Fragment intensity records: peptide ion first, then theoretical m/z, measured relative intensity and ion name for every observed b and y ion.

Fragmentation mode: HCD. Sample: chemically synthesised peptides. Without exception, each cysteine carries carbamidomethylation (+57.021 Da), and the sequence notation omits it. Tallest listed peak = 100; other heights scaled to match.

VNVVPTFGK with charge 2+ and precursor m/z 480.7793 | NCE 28
x:147.113; abundance:1; assignment:y1
x:204.134; abundance:2; assignment:y2
x:214.119; abundance:58; assignment:b2
x:275.155; abundance:2; assignment:y5 2+
x:313.187; abundance:32; assignment:b3
x:351.203; abundance:8; assignment:y3
x:412.255; abundance:3; assignment:b4
x:452.250; abundance:3; assignment:y4
x:549.303; abundance:100; assignment:y5
x:648.372; abundance:39; assignment:y6
x:747.440; abundance:38; assignment:y7
x:757.424; abundance:1; assignment:b7
x:861.483; abundance:19; assignment:y8

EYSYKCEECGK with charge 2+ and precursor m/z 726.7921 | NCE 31
x:147.113; abundance:12; assignment:y1
x:204.134; abundance:33; assignment:y2
x:293.113; abundance:23; assignment:b2
x:364.165; abundance:46; assignment:y3
x:380.145; abundance:17; assignment:b3
x:455.691; abundance:24; assignment:y7 2+
x:493.208; abundance:20; assignment:y4
x:537.223; abundance:23; assignment:y8 2+
x:580.739; abundance:71; assignment:y9 2+
x:622.250; abundance:19; assignment:y5
x:662.271; abundance:42; assignment:y10 2+
x:782.281; abundance:100; assignment:y6
x:831.334; abundance:5; assignment:b6
x:910.376; abundance:70; assignment:y7
x:960.377; abundance:7; assignment:b7
x:1073.439; abundance:36; assignment:y8
x:1089.419; abundance:7; assignment:b8
x:1160.471; abundance:65; assignment:y9
x:1249.450; abundance:3; assignment:b9
x:1306.471; abundance:5; assignment:b10
x:1323.534; abundance:2; assignment:y10

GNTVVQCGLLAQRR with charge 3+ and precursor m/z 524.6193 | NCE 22
x:172.072; abundance:9; assignment:b2
x:273.119; abundance:10; assignment:b3
x:372.188; abundance:4; assignment:b4
x:471.256; abundance:1; assignment:b5
x:487.272; abundance:5; assignment:y8 2+
x:551.301; abundance:24; assignment:y9 2+
x:600.835; abundance:100; assignment:y10 2+
x:650.369; abundance:40; assignment:y11 2+
x:700.893; abundance:36; assignment:y12 2+

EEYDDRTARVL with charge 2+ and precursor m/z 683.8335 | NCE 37
x:132.102; abundance:7; assignment:y1
x:231.170; abundance:8; assignment:y2
x:259.092; abundance:25; assignment:b2
x:358.232; abundance:72; assignment:y6 2+
x:387.271; abundance:6; assignment:y3
x:415.746; abundance:100; assignment:y7 2+
x:458.309; abundance:10; assignment:y4
x:473.259; abundance:7; assignment:y8 2+
x:554.791; abundance:32; assignment:y9 2+
x:559.356; abundance:25; assignment:y5
x:568.752; abundance:36; assignment:b9 2+
x:618.286; abundance:24; assignment:b10 2+
x:619.312; abundance:15; assignment:y10 2+
x:808.311; abundance:4; assignment:b6
x:980.396; abundance:5; assignment:b8

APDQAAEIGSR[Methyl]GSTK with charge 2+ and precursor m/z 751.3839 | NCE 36
x:169.097; abundance:10; assignment:b2
x:284.124; abundance:19; assignment:b3
x:392.214; abundance:7; assignment:y4
x:412.183; abundance:41; assignment:b4
x:483.220; abundance:22; assignment:b5
x:667.339; abundance:7; assignment:y13 2+
x:706.384; abundance:59; assignment:y7
x:715.865; abundance:48; assignment:y14 2+
x:819.468; abundance:52; assignment:y8
x:948.511; abundance:50; assignment:y9
x:1019.548; abundance:100; assignment:y10
x:1090.585; abundance:69; assignment:y11
x:1218.644; abundance:9; assignment:y12
x:1333.671; abundance:28; assignment:y13

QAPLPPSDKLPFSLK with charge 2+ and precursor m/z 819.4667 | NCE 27
x:147.113; abundance:3; assignment:y1
x:200.103; abundance:9; assignment:b2
x:260.197; abundance:3; assignment:y2
x:297.156; abundance:9; assignment:b3
x:410.240; abundance:12; assignment:b4
x:566.324; abundance:3; assignment:y10 2+
x:591.350; abundance:7; assignment:y5
x:614.850; abundance:100; assignment:y11 2+
x:719.919; abundance:60; assignment:y13 2+
x:755.437; abundance:7; assignment:y14 2+
x:832.529; abundance:5; assignment:y7
x:1131.641; abundance:9; assignment:y10
x:1228.694; abundance:55; assignment:y11
x:1438.830; abundance:9; assignment:y13

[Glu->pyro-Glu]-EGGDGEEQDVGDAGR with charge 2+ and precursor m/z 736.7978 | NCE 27
x:169.061; abundance:2; assignment:b2
x:175.119; abundance:4; assignment:y1
x:232.140; abundance:15; assignment:y2
x:303.178; abundance:28; assignment:y3
x:341.109; abundance:15; assignment:b4
x:398.131; abundance:27; assignment:b5
x:418.204; abundance:10; assignment:y4
x:475.226; abundance:100; assignment:y5
x:527.173; abundance:30; assignment:b6
x:574.294; abundance:31; assignment:y6
x:652.771; abundance:2; assignment:y13 2+
x:656.216; abundance:16; assignment:b7
x:689.321; abundance:48; assignment:y7
x:784.274; abundance:3; assignment:b8
x:817.380; abundance:37; assignment:y8
x:899.301; abundance:12; assignment:b9
x:946.422; abundance:40; assignment:y9
x:1075.465; abundance:7; assignment:y10
x:1132.487; abundance:4; assignment:y11

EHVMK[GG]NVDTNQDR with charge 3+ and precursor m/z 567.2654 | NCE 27
x:175.119; abundance:8; assignment:y1
x:267.109; abundance:24; assignment:b2
x:290.146; abundance:4; assignment:y2
x:317.151; abundance:2; assignment:y5 2+
x:366.177; abundance:15; assignment:b3
x:370.181; abundance:1; assignment:b5 2+
x:418.204; abundance:14; assignment:y3
x:424.199; abundance:2; assignment:y7 2+
x:427.203; abundance:5; assignment:b6 2+
x:476.737; abundance:11; assignment:b7 2+
x:497.218; abundance:6; assignment:b4
x:532.247; abundance:22; assignment:y4
x:534.251; abundance:7; assignment:b8 2+
x:584.774; abundance:2; assignment:b9 2+
x:602.289; abundance:10; assignment:y9 2+
x:633.295; abundance:52; assignment:y5
x:667.810; abundance:14; assignment:y10 2+
x:717.344; abundance:15; assignment:y11 2+
x:739.356; abundance:5; assignment:b5
x:748.322; abundance:100; assignment:y6
x:785.873; abundance:1; assignment:y12 2+
x:847.390; abundance:16; assignment:y7
x:853.398; abundance:5; assignment:b6
x:952.467; abundance:2; assignment:b7
x:961.433; abundance:12; assignment:y8
x:1067.494; abundance:1; assignment:b8